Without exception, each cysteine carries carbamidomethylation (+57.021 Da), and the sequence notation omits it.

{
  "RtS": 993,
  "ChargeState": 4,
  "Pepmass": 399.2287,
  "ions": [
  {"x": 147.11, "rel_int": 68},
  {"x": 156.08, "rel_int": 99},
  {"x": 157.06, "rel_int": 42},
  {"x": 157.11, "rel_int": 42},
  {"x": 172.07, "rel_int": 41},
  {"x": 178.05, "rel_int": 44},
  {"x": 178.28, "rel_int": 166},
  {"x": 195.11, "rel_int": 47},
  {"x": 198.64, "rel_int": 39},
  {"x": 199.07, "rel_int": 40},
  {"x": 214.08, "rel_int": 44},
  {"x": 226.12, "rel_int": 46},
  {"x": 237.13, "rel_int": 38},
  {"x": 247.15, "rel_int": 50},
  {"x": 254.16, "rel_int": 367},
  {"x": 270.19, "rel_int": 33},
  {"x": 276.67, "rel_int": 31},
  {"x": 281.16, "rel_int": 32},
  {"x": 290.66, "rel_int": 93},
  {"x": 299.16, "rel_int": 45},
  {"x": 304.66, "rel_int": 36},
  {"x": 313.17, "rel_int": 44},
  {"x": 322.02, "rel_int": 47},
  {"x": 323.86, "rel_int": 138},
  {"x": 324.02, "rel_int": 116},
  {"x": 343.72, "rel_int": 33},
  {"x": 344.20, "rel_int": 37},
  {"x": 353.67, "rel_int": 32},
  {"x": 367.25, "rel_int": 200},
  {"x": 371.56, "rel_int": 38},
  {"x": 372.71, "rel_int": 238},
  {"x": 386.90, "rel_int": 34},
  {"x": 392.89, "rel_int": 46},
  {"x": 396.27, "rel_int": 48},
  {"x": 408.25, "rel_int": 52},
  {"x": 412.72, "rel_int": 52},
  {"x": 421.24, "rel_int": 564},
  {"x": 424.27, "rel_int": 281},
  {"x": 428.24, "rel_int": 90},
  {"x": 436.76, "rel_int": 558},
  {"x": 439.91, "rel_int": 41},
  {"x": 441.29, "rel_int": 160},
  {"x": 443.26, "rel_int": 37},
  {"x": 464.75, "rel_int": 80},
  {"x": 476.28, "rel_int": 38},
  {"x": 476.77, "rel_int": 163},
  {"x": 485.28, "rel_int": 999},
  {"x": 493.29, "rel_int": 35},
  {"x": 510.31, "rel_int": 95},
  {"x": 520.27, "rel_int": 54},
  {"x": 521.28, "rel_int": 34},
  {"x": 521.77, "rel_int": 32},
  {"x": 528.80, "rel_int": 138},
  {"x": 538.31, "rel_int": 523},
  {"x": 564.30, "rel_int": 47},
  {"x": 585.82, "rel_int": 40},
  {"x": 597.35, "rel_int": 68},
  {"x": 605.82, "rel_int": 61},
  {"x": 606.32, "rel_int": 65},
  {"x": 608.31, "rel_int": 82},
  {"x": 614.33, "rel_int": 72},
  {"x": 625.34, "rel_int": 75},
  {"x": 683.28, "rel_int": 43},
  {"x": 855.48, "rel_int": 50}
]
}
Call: RPLGNSPGERLNRK
ID confidence: near certain
Modified residues: none | Formula: C66H116N26O20 | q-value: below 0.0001 | Organism: Homo sapiens | Stretches of unproven order: R1-P2, R10-R13
Fragment annotation:
147.11 y1
172.07 internal GN
237.13 b2-NH3
254.16 b2
270.19 internal RL
304.66 b6-NH3++
313.17 b6++
323.86 y8+++
343.72 y5++
367.25 b3
396.27 a4
408.25 y6++
424.27 b4
428.24 y7-NH3++
436.76 y7++
476.28 y8-H2O++
476.77 y8-NH3++
485.28 y8++
510.31 a5
521.28 b5-NH3
528.80 y9++
538.31 b5
585.82 y10++
597.35 a6
605.82 y11-NH3++
606.32 y11-NH3++ isotope
608.31 b6-NH3
614.33 y11++
625.34 b6
855.48 y7-NH3

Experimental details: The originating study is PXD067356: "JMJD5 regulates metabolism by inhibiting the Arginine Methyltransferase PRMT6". Organisms in this study: Homo sapiens and Mus musculus. Conditions of this sample: genotype: JMJD5 catalytically dead mutant. Digest: trypsin. Spectra were recorded on Orbitrap Fusion Lumos using HCD fragmentation.